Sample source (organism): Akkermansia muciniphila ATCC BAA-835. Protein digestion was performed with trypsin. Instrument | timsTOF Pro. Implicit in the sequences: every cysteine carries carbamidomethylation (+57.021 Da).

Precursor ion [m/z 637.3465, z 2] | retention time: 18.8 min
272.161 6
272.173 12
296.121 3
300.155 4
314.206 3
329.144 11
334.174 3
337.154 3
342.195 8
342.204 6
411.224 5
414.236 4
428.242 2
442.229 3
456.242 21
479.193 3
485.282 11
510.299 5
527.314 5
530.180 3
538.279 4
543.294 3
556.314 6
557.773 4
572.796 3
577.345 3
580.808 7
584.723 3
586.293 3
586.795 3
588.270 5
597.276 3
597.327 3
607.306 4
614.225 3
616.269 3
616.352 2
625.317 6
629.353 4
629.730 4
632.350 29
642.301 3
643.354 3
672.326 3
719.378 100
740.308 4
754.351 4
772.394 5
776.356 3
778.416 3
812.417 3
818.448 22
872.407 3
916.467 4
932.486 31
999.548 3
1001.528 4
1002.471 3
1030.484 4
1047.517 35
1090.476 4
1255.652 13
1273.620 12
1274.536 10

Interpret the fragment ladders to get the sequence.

The precursor is at m/z 637.3465, its charge is 2+, and its neutral mass is 1272.678 Da.

y series, reading in from the C-terminus, initial value water plus a proton (19.018):
y2 272.173: +253.155 = a mass that would fit P + R
y4 485.282: +213.109 = a mass that would fit G + R, or N + V
y5 632.350: +147.068 = F
y6 719.378: +87.028 = S
y7 818.448: +99.070 = V
y8 932.486: +114.038 = N
y9 1047.517: +115.031 = D
Subtracting the last y ion from MH+: 226.17 = perhaps L/I + L/I

Here is the b series, read from the N-terminus and starting from a proton (1.007):
b? 342.204: +341.197 = unidentified residues
b? 456.242: +114.038 = N

Together the steps give [226.17 Da]DNVSF[213.109 Da][253.155 Da], with each open stretch written as its mass.

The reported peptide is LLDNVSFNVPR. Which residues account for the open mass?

226.17 Da is LL, whose residues add up to 226.168.
213.109 Da is NV, whose residues add up to 213.111.
253.155 Da is PR, whose residues add up to 253.154.
Calculated mass 1272.683 Da; observed 1272.678 Da.

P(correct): 0.99
Assigned peaks: 272.173 y(2) +PR; 485.282 y(4) +NV; 632.350 y(5) +F; 719.378 y(6) +S; 818.448 y(7) +V; 932.486 y(8) +N; 1047.517 y(9) +D; 580.808 y(10)++ +L; 342.204 b(3) +LLD; 456.242 b(4) +N; 1030.484 y(9)-NH3; 538.279 b(5)-NH3; 625.317 b(6)-NH3; 772.394 b(7)-NH3; 314.206 a(3); 329.144 int(DNV); 334.174 int(VSF); 442.229 int(LDNV)